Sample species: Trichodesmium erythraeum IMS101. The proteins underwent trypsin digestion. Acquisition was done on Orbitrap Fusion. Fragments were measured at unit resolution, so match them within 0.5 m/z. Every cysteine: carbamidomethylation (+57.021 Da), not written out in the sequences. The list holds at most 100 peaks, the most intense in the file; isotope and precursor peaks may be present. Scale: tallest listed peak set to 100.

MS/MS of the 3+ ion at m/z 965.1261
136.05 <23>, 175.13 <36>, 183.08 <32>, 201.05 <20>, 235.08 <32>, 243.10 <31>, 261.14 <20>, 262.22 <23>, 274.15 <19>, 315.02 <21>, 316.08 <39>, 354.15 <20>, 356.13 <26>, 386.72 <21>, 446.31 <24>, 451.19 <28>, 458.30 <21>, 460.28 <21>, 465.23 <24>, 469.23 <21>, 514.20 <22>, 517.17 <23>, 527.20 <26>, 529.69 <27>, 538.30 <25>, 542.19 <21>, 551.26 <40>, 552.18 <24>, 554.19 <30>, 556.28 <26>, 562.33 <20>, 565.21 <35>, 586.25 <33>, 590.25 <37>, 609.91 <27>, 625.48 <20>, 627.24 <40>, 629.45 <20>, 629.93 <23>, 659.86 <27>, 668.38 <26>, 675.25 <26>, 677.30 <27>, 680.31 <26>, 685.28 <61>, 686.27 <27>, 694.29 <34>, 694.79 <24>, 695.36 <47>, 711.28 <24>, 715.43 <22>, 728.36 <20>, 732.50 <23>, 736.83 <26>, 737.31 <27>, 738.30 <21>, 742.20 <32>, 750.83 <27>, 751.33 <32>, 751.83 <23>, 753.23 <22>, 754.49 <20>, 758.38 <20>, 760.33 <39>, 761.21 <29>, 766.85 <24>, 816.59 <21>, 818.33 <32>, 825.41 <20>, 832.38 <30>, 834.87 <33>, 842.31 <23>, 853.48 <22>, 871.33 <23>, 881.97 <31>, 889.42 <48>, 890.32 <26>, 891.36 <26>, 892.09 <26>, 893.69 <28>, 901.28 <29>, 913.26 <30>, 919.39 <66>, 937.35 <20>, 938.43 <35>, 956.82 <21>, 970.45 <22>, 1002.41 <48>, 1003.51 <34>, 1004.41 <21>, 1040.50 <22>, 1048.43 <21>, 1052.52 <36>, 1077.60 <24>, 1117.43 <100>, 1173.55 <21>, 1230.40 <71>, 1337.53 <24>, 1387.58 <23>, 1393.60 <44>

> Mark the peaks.
m/z 1117.43: y9
m/z 919.39: b8
m/z 685.28: b12-18^2
m/z 889.42: y7
m/z 1002.41: y8
m/z 1393.60: y11
m/z 760.33: y6
m/z 175.13: y1
m/z 565.21: b10^2
m/z 694.29: b12^2
m/z 1003.51: y8 isotope
m/z 183.08: b2-18
m/z 751.33: b13^2
m/z 818.33: y13^2
m/z 832.38: b14^2
m/z 890.32: y7 isotope
m/z 356.13: b6^2
m/z 711.28: b6
m/z 517.17: y4
m/z 871.33: y7-18
m/z 136.05: Y immonium
m/z 629.93: b11^2
m/z 1387.58: b12
m/z 460.28: b8^2
m/z 201.05: b2
m/z 937.35: b16-18^2

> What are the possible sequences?
EAEPHFAHPIEELYIDIENELNDR (0.99)

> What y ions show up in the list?
y1, y4, y6, y7, y8, y9, y11 and y13.